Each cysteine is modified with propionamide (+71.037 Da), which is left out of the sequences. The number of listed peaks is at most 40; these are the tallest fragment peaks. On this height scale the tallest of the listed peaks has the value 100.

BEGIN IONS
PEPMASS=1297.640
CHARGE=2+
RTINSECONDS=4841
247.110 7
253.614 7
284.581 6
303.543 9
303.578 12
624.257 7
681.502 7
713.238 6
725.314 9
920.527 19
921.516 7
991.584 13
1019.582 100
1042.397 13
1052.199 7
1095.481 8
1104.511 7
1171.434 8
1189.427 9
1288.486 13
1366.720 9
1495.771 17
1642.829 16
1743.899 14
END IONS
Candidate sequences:
1. KGPAPLNLEVPSYEFTSDDM[Oxidation]VIVG | 0.90
Share of listed intensity explained: 66%; Bond coverage: 7 of 23; Protein match: Cytochrome b-c1 complex subunit Rieske, mitochondrial (UQCRFS1, P13272); Protein positions: 251-274; Taxon: Bos taurus; Neutral mass: 2593.265 Da
Fragment ions: 247.11 int M[Oxidation]V; 725.31 int PSYEFT; 920.53 b9; 991.58 a10; 1019.58 b10; 1095.48 b20-H2O^2; 1104.51 b20^2; 1366.72 b13; 1495.77 b14; 1642.83 b15; 1743.90 b16

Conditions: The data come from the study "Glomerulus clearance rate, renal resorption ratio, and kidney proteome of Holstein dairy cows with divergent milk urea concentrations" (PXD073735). The sample is from Bos taurus. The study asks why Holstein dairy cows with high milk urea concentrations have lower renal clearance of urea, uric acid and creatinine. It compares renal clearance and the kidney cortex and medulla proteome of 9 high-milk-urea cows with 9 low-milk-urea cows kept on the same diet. Sample conditions: strain: German Holstein; material: kidney cortex and medulla; medium: total mixed ration, 15% crude protein. Enzyme used for proteolysis: trypsin. Measured on Q Exactive HF.